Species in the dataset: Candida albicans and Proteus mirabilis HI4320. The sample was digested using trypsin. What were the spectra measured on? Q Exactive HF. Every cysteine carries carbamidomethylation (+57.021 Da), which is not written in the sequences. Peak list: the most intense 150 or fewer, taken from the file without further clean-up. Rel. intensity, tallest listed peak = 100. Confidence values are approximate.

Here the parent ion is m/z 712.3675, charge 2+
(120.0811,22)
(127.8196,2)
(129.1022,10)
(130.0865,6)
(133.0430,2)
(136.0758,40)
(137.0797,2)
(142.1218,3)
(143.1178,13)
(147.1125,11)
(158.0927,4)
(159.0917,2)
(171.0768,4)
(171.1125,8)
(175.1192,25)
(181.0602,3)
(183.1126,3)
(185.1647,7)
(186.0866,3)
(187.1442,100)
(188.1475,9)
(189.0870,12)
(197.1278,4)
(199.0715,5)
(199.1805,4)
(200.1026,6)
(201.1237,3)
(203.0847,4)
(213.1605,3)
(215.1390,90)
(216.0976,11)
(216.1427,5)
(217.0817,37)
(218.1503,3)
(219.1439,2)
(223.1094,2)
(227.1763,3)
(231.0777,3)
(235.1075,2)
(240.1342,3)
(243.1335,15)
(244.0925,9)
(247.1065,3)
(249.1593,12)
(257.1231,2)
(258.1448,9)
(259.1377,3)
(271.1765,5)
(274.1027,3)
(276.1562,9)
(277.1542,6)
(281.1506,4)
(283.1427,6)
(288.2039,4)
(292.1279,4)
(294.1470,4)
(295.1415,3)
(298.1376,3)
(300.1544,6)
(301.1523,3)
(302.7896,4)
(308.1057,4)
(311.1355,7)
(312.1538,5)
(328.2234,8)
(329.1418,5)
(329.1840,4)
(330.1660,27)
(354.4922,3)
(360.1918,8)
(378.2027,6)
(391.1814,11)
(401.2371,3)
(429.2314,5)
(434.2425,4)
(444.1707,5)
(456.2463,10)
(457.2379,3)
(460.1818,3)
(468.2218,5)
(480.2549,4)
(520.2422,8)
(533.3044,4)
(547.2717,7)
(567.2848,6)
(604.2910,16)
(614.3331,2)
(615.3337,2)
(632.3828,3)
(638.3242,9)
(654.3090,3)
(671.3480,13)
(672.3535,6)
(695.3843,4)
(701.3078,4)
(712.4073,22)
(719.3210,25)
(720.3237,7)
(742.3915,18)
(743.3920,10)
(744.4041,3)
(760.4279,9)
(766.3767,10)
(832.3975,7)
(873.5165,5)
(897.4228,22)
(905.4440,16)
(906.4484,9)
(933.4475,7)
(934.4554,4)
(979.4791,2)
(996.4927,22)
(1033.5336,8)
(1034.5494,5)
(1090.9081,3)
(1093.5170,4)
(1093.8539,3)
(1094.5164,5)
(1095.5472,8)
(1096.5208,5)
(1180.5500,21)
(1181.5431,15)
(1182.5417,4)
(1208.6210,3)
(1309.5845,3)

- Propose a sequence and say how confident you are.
  TLLYTIN[Deamidated]GGVDEK
Match confidence: 0.99

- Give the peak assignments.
  187.14 a2
215.14 b2
136.08 imm Y
330.17 TIN[Deamidated] internal
719.32 y7
604.29 y6
391.18 y3
147.11 y1
129.10 y1-18
188.15 a2+i
276.16 y2
258.14 y2-18
328.22 b3
360.19 LYT-18 internal
720.32 y7+i
547.27 y5
933.45 y9
832.40 y8
130.09 y1-17
378.20 LYT internal
1096.52 y10
216.14 b2+i
312.15 TIN[Deamidated]-18 internal
701.31 y7-18
197.13 b2-18
934.46 y9+i
137.08 imm Y+i

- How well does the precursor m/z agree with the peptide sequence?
  The m/z calculates to 712.3694, so the error is -2.7 ppm.